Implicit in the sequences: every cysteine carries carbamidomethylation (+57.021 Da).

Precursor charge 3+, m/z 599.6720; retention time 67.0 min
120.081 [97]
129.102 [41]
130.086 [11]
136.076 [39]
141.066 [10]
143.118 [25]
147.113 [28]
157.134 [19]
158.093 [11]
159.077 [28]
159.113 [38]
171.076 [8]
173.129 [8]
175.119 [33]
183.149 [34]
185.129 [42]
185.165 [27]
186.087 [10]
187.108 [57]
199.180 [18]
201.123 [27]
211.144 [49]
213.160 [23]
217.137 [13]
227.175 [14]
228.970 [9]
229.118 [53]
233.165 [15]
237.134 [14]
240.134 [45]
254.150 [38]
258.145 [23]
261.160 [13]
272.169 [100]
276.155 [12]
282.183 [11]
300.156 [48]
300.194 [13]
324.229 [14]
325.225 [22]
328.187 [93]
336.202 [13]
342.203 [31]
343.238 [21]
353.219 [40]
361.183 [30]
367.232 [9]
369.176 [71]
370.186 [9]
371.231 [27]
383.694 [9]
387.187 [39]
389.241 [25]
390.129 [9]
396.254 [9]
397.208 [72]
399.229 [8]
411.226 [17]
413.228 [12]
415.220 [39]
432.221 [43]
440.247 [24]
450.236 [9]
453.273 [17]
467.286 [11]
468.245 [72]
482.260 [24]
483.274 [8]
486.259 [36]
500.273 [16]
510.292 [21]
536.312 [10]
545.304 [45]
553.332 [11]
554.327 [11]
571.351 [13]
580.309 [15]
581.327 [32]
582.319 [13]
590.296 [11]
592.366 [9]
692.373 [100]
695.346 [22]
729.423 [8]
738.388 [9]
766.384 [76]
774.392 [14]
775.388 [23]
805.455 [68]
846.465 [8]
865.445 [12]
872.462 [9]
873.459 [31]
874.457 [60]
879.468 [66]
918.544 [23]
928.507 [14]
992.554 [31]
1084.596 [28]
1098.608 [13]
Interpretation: VHVSTGGGALLLFLAGER (confidence 99%)
Chemical formula: C81H133N23O23
Calculated monoisotopic mass: 1795.9945 Da
Mass error: -0.2 ppm
Intensity explained: 25%
Backbone bonds with an ion: 11 of 17
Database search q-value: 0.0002
What each peak is: {"y1": 175.119, "y3": 361.183, "y4": 432.221, "y5": 545.304, "y6": 692.373, "y7": 805.455, "y8": 918.544, "b2": 237.134, "b3": 336.202, "b8": 695.346, "b9": 766.384, "b9²⁺": 383.694, "b10": 879.468, "b11": 992.554, "y1-NH3": 158.093, "a9": 738.388, "GGA internal": 186.087, "immonium F": 120.081}

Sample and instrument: Experimental condition: organism: Metallosphaera javensis; material: whole cells; treatment: none (host monoculture). The proteins were cleaved with trypsin. Mass spectrometer: Orbitrap Exploris 480. Fragmentation method: HCD.